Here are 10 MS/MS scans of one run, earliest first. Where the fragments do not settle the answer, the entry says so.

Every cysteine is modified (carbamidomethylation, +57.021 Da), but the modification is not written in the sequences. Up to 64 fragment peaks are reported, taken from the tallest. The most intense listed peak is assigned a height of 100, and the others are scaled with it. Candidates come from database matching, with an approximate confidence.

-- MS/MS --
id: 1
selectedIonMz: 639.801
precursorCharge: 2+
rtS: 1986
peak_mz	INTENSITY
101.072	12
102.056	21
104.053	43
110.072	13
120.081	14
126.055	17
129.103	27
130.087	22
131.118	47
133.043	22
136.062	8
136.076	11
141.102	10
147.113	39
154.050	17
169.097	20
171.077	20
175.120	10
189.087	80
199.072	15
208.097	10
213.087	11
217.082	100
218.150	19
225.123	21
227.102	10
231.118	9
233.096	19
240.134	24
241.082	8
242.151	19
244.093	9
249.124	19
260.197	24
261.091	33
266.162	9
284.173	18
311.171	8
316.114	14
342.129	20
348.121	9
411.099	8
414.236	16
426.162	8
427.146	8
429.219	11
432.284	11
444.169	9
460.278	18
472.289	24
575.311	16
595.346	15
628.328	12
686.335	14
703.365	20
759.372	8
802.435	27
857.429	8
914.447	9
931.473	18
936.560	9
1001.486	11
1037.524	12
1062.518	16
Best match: EFSGPCQPLSR picked at isotope +1 (more likely than not)
Annotation: immonium Q = 101.072, a1 = 102.056, immonium F = 120.081, immonium C(cam) = 133.043, y1 = 175.120, a2 = 249.124, y7^2 = 429.219, y4 = 472.289, y7 = 857.429, y8 = 914.447, y9 = 1001.486

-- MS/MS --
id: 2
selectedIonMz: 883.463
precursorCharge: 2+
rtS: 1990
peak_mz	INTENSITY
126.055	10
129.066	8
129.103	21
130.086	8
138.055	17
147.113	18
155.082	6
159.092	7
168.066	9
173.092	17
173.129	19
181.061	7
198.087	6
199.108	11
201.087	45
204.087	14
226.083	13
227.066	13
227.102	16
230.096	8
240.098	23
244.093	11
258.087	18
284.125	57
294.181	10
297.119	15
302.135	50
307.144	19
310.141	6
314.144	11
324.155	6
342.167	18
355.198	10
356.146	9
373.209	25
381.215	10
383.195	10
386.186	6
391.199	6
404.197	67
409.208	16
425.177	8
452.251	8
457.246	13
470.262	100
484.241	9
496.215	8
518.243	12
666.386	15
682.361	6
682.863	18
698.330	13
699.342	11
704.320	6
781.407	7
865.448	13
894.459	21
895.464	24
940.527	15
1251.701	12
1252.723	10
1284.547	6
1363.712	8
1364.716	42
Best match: AETVPEEKVDPVPPEK picked at isotope +2 (almost certain)
Chemical formula: C78H126N18O28 | Species: Felis catus | Residues whose order the peaks leave open: A1-E2, P5-V9, P11-V12, P14-E15
Annotation: y1-18 = 129.103, y1-17 = 130.086, y1 = 147.113, a2 = 173.092, b2 = 201.087, b3-18 = 284.125, internal-PVP = 294.181, b3 = 302.135, internal-PPE = 324.155, y3-18 = 355.198, internal-PEE = 356.146, y3 = 373.209, b4-18 = 383.195, internal-DPVP = 409.208, y4-18 = 452.251, y4 = 470.262, internal-PEEK = 484.241, y6 = 666.386, y12^2 = 682.361, y12^2 isotope = 682.863, y7 = 781.407, y12 = 1363.712, y12 isotope = 1364.716

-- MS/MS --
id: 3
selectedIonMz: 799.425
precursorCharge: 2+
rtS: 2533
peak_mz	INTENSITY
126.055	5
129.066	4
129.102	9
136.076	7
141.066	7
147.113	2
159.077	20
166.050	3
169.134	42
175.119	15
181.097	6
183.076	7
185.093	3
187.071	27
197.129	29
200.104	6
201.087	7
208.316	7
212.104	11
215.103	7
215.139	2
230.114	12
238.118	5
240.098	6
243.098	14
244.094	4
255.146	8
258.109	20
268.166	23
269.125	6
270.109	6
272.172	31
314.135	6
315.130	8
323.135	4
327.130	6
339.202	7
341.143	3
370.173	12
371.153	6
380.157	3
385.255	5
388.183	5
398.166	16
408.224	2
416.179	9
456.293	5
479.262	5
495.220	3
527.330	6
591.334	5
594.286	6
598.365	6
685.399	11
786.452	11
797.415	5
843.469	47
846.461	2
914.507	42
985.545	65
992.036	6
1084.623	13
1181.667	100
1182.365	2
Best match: GEAGTPVAAGTSAAAIPR picked at isotope +1 (almost certain)
Chemical formula: C67H113N21O24 | Species: Felis catus | Residues whose order the peaks leave open: G1-E2
Annotation: internal-AG = 129.066, a2 = 159.077, internal-PV-28 = 169.134, y1 = 175.119, internal-EA-18 = 183.076, b2 = 187.071, internal-PV = 197.129, internal-AAG = 200.104, internal-EA = 201.087, a3 = 230.114, b3-18 = 240.098, y2-17 = 255.146, b3 = 258.109, internal-PVA = 268.166, y2 = 272.172, b4 = 315.130, internal-PVAA = 339.202, y3 = 385.255, a5 = 388.183, b5-18 = 398.166, b5 = 416.179, y4 = 456.293, b6-18 = 495.220, y5 = 527.330, y13^2 = 591.334, b7-18 = 594.286, y6 = 598.365, y7 = 685.399, y8 = 786.452, y9 = 843.469, y10 = 914.507, y11 = 985.545, y12 = 1084.623, y13 = 1181.667

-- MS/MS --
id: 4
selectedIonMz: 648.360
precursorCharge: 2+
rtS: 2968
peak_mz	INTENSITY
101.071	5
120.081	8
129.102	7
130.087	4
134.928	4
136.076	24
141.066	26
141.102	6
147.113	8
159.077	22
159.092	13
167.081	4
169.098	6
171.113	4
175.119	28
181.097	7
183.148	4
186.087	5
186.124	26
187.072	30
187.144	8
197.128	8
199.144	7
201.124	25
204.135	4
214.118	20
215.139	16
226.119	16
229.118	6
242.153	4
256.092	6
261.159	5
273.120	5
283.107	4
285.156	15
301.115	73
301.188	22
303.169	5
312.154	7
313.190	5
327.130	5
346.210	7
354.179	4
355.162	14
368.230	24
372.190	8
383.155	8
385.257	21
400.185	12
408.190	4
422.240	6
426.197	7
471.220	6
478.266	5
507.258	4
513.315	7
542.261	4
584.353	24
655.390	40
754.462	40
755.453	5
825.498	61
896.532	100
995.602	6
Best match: N(deam)ANVAAVAAQPLR (highly likely); NAN(deam)VAAVAAQPLR (less likely)
Chemical formula: C55H94N18O18 | Species: Felis catus | Residues whose order the peaks leave open: N1-A2, P11-L12
Annotation under the best match: immonium Q = 101.071, a2 = 159.077, internal-VA = 171.113, y1 = 175.119, internal-AN = 186.087, internal-NV-28 = 186.124, b2 = 187.072, internal-NV = 214.118, internal-QP = 226.119, a3 = 273.120, b3-18 = 283.107, internal-ANV = 285.156, b3 = 301.115, internal-AAVA = 313.190, y3-17 = 368.230, a4 = 372.190, b4-17 = 383.155, y3 = 385.257, b4 = 400.185, b5 = 471.220, y4 = 513.315, b6 = 542.261, y5 = 584.353, y6 = 655.390, y7 = 754.462, y8 = 825.498, y9 = 896.532, y10 = 995.602

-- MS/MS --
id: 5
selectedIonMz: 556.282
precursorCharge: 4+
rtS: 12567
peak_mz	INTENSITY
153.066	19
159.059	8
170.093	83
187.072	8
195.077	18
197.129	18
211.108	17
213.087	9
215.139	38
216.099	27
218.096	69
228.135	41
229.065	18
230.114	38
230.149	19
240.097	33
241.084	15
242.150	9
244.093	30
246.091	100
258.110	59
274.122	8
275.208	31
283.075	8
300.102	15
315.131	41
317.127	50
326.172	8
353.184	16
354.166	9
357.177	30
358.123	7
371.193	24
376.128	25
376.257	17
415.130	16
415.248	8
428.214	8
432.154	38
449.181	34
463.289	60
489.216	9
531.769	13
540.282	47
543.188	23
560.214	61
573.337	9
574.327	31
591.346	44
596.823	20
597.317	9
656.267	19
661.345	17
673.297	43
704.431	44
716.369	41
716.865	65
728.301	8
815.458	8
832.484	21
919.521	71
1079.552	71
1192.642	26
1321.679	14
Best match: NMADQIVQEICSQIQSTKK picked at isotope +1 (almost certain)
Chemical formula: C91H157N27O33S2 | Species: Felis catus | Residues whose order the peaks leave open: N1-M2, V7-Q8
Annotation: internal-AD = 187.072, internal-SQ = 216.099, a2 = 218.096, internal-VQ = 228.135, b2-17 = 229.065, internal-QE-28 = 230.114, internal-TK = 230.149, internal-QE-18 = 240.097, internal-QI = 242.150, internal-DQ = 244.093, b2 = 246.091, internal-QE = 258.110, internal-IC = 274.122, y2 = 275.208, b3-17 = 300.102, internal-ADQ = 315.131, b3 = 317.127, internal-QEI-18 = 353.184, internal-DQI = 357.177, internal-QEI = 371.193, internal-CSQ = 376.128, y3 = 376.257, b4-17 = 415.130, internal-ADQI = 428.214, b4 = 432.154, y4 = 463.289, internal-ICSQ = 489.216, y9-17^2 = 531.769, y9^2 = 540.282, b5-17 = 543.188, b5 = 560.214, y5-18 = 573.337, y5-17 = 574.327, y5 = 591.346, y10^2 = 596.823, y15^3 = 597.317, b6-17 = 656.267, y11^2 = 661.345, b6 = 673.297, y6 = 704.431, y12-18^2 = 716.369, y12-17^2 = 716.865, y7-17 = 815.458, y7 = 832.484, y8 = 919.521, y9 = 1079.552, y10 = 1192.642, y11 = 1321.679

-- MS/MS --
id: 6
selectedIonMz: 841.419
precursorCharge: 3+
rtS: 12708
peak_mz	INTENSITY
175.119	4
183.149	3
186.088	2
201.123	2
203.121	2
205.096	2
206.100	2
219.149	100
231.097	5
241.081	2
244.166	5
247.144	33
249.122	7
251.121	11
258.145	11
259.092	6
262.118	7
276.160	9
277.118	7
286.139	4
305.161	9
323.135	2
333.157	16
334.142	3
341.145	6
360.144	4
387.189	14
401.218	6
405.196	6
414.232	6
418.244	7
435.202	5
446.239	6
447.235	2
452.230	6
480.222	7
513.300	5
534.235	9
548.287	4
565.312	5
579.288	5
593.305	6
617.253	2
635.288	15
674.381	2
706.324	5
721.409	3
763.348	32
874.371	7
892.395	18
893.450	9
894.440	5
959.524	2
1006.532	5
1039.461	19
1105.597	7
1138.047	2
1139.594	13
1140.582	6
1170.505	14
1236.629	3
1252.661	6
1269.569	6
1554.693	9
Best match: FVFGGAFLKGDIVMFEGATEEEK picked at isotope +1 (almost certain)
Chemical formula: C117H173N25O35S | Residues whose order the peaks leave open: F1-V2, F3-A6, F7-K9, G10-D11, E22-K23
Annotation: internal-GGA = 186.088, internal-FG = 205.096, a2 = 219.149, internal-TE = 231.097, internal-EE-18 = 241.081, b2 = 247.144, internal-FE-28 = 249.122, y2-18 = 258.145, internal-EE = 259.092, internal-FGG = 262.118, y2 = 276.160, internal-FE = 277.118, internal-GDI = 286.139, internal-FGGA = 333.157, internal-FEG = 334.142, y3-18 = 387.189, y3 = 405.196, internal-LKGD = 414.232, y4 = 534.235, b6 = 579.288, y5 = 635.288, y6 = 706.324, y7 = 763.348, y8-18 = 874.371, y8 = 892.395, b10-18 = 1006.532, y9 = 1039.461, y21^2 = 1138.047, b11 = 1139.594, y10 = 1170.505, b12 = 1252.661, y11 = 1269.569, y14 = 1554.693

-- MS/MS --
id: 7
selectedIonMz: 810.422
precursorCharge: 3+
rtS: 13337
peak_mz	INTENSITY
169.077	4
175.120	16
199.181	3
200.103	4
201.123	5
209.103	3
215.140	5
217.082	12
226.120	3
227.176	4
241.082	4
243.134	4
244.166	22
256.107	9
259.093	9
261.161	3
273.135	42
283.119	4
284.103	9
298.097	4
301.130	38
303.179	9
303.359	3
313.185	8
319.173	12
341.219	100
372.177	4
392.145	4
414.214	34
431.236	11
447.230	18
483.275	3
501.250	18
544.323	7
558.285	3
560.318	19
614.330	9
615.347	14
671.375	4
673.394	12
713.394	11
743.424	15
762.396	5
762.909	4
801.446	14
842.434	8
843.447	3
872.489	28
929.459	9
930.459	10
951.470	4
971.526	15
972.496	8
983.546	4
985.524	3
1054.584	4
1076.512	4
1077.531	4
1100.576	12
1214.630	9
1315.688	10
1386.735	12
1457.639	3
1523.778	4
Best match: NWLLFACHATNEVAQLIQGSR picked at isotope +1 (almost certain)
Chemical formula: C107H166N32O31S | Species: Felis catus | Residues whose order the peaks leave open: N1-W2, F5-C7, N11-E12, G19-S20
Annotation: y1 = 175.120, internal-LL-28 = 199.181, internal-AQ = 200.103, internal-HA = 209.103, internal-LL = 227.176, internal-LF = 261.161, a2 = 273.135, b2-18 = 283.119, b2-17 = 284.103, internal-CH = 298.097, b2 = 301.130, internal-AQL = 313.185, y3 = 319.173, b3 = 414.214, y4 = 447.230, y5 = 560.318, y6 = 673.394, y14^2 = 762.396, y7 = 801.446, y8 = 872.489, y17^2 = 951.470, y11 = 1214.630, y12 = 1315.688, y13 = 1386.735, b12 = 1457.639, y14 = 1523.778

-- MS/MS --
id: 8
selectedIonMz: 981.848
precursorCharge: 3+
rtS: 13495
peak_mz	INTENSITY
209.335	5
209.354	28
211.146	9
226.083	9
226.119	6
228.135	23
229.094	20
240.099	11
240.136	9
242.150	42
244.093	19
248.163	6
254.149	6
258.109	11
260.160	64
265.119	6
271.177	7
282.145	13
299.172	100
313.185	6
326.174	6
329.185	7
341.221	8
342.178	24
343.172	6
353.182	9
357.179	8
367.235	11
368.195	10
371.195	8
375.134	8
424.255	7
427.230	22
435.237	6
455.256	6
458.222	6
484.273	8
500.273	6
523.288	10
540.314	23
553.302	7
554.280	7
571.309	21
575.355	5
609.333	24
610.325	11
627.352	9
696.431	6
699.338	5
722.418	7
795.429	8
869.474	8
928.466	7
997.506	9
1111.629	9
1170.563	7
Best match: NAIQLSIEQLINEMASDDNKINNLLQ picked at isotope +2 (less likely); NAIQLSIEQLINEMASDDNKINN(deam)LLQ picked at isotope +1 (less likely); NAIQLSIEQLINEMASDDNKIN(deam)NLLQ picked at isotope +1 (less likely); NAIQLSIEQLINEMASDDN(deam)KINNLLQ picked at isotope +1 (less likely)
Annotation under the best match: y2-18 = 242.150, y2 = 260.160, a3 = 271.177, b3-17 = 282.145, b3 = 299.172, internal-AIQ = 313.185, internal-LIN = 341.221, internal-INN = 342.178, internal-IEQ-18 = 353.182, internal-INE = 357.179, internal-IEQ = 371.195, internal-NEM = 375.134, b4 = 427.230, internal-SIEQ = 458.222, b5-17 = 523.288, b5 = 540.314, b6-18 = 609.333, b6-17 = 610.325, b6 = 627.352, b7-18 = 722.418, b8 = 869.474

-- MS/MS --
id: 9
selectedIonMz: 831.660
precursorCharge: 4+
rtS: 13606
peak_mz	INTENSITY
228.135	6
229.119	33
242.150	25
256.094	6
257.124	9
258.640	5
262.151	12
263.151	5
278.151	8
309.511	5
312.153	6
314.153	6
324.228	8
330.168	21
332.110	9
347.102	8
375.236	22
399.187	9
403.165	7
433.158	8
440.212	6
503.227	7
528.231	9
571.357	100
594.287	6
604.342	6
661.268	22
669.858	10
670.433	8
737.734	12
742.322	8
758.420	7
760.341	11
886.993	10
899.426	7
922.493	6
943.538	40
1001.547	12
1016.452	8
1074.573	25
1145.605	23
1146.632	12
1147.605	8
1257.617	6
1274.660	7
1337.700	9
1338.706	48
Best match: DLTSEDVQQLQSMLGCELQAMLCVPVISR picked at isotope +3 (more likely than not); DLTSEDVQQLQSMLGCELQ(deam)AMLCVPVISR picked at isotope +2 (less likely)
Species: Felis catus
Annotation under the best match: internal-VQ = 228.135, b2 = 229.119, internal-QL = 242.150, internal-QQ = 257.124, y2 = 262.151, b3-18 = 312.153, b3 = 330.168, internal-SED = 332.110, internal-GCE = 347.102, y3 = 375.236, b4-18 = 399.187, internal-CEL = 403.165, internal-TSED = 433.158, b5-18 = 528.231, y5 = 571.357, b6 = 661.268, y6 = 670.433, b7-18 = 742.322, b7 = 760.341, y8 = 943.538, b9 = 1016.452, y9 = 1074.573, y10 = 1145.605, b11 = 1257.617

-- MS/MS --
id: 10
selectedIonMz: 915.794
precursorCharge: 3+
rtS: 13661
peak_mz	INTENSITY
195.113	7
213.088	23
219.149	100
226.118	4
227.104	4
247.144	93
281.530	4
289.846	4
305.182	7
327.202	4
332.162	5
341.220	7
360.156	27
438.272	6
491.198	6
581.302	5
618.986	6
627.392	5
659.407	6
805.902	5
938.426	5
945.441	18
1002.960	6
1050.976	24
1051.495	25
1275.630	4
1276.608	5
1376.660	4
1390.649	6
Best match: RKFVIPDFMSFTSHIDELFESAK picked at isotope +1 (highly likely)
Chemical formula: C127H190N30O36S | Species: Felis catus | Residues whose order the peaks leave open: R1-I5, P6-M9, S10-F11, S13-L18, F19-E20, S21-K23
Annotation: y3 = 305.182, y5 = 581.302, b5-17 = 627.392, y14^2 = 805.902, y18^2 = 1050.976, y11 = 1275.630, y12 = 1376.660

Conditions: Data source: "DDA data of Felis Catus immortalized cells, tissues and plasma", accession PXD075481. This sample is of Felis catus origin. Resource study building a PeptideAtlas of the domestic cat proteome from immortalized feline cell lines, several tissues and serum using DDA proteomics. Tissues come from a single healthy cat, acquired as technical replicate runs; the aim is identification coverage, not comparison between groups. Experimental condition: material: brain tissue; health: healthy. Proteolysis: trypsin. Acquisition details: instrument Q Exactive HF, fragmentation HCD.